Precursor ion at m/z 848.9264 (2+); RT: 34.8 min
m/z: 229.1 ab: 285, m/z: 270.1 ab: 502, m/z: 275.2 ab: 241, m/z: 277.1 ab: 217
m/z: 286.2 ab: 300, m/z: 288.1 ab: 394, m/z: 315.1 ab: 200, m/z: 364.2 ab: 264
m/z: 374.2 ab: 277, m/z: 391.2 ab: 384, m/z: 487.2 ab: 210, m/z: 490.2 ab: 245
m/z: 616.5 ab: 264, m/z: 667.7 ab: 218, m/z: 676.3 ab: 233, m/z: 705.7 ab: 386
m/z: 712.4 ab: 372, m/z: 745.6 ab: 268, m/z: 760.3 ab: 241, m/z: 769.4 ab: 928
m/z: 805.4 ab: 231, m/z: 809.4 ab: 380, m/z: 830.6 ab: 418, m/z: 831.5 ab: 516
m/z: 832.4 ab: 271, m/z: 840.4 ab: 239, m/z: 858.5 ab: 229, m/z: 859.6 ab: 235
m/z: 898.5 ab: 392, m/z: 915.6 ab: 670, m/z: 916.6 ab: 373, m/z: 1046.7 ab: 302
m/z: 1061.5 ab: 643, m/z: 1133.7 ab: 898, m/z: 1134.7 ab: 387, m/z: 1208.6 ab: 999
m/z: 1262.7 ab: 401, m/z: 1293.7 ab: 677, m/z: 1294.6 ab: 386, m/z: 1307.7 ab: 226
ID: GTEFESMGLEEIVKK, probability 99%
Modified residues: none
Precursor error: -0.4 ppm
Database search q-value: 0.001
Precursor neutral mass: 1695.838 Da
Explained peaks:
y10 1133.7
y8 915.6
b3-H2O 270.1
y11 1262.7
b3 288.1
y10 isotope 1134.7
y12(2+) 705.7
y8 isotope 916.6
y9 1046.7
y3 374.2
y6 745.6
y5 616.5
y2 275.2
y7 858.5
y4 487.2

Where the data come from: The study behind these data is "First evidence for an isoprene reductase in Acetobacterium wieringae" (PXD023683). Experimental condition: organism: enrichment culture (Acetobacterium wieringae and Comamonas sp.); material: cells; medium: H2/bicarbonate minimal medium; treatment: no isoprene; time: 10 days. Digestion protease: trypsin. The fragmentation method was HCD, and the measurements were made on Orbitrap Fusion Lumos. Low-resolution MS/MS; allow 0.5 m/z on fragment masses.